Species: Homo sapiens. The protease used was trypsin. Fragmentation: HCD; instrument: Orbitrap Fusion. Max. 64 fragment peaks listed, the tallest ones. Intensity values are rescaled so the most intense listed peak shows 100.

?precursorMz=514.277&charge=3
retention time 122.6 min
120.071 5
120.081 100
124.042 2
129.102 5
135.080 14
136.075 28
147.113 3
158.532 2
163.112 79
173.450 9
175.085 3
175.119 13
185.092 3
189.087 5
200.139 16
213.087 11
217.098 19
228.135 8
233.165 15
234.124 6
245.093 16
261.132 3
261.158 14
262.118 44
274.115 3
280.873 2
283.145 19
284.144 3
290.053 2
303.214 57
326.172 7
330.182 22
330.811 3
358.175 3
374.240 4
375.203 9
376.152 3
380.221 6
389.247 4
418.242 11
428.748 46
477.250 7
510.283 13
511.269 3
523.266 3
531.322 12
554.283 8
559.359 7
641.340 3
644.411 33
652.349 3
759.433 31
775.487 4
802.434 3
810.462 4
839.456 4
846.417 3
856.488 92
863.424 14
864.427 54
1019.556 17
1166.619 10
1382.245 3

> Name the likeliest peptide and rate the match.
FNIFYPDLIDKR
How sure: 99%

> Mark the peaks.
175.12 -> y1 +R, 303.21 -> y2 +K, 418.24 -> y3 +D, 531.32 -> y4 +I, 644.41 -> y5 +L, 759.43 -> y6 +D, 380.22 -> y6++, 856.49 -> y7 +P, 428.75 -> y7++, 1019.56 -> y8 +Y, 510.28 -> y8++, 1166.62 -> y9 +F, 262.12 -> b2 +FN, 375.20 -> b3 +I, 839.46 -> y7-NH3, 245.09 -> b2-NH3, 358.18 -> b3-NH3, 234.12 -> a2, 185.09 -> internal PD-CO, 200.14 -> internal NI-CO, 213.09 -> internal PD, 228.14 -> internal NI, 233.17 -> internal IF-CO, 261.16 -> internal IF, 326.17 -> internal PDL, 376.15 -> internal YPD, 554.28 -> internal PDLID, 120.08 -> imm(F), 136.08 -> imm(Y)

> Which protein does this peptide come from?
Splicing factor Cactin (CACTIN, Q8WUQ7), residues 678 to 689.